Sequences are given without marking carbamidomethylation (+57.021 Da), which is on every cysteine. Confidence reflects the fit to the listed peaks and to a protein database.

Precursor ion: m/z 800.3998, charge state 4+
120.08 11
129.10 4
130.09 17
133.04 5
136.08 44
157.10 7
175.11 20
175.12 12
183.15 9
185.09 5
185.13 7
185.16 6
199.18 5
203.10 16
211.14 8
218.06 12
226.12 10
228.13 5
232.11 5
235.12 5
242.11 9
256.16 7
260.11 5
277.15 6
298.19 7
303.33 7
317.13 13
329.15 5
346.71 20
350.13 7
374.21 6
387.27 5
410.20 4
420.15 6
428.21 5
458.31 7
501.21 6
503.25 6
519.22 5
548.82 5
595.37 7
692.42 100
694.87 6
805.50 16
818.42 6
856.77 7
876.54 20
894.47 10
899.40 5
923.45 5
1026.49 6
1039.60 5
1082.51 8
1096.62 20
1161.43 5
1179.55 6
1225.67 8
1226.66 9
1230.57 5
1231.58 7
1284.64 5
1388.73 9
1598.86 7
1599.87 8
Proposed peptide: no confident match

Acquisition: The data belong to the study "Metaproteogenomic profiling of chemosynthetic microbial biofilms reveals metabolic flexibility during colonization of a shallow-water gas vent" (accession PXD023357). Recorded for this sample: organism: microbial mat metagenome (Epsilon- and Gammaproteobacteria); material: filamentous microbial biofilm; setting: shallow-water marine gas vent, about 3 m depth; extract: total protein, Laemmli buffer and urea, in-gel trypsin digest; method: label-free nanoLC-MS/MS, C18, Q Exactive HF, data-dependent acquisition. Proteins were cut into peptides with trypsin.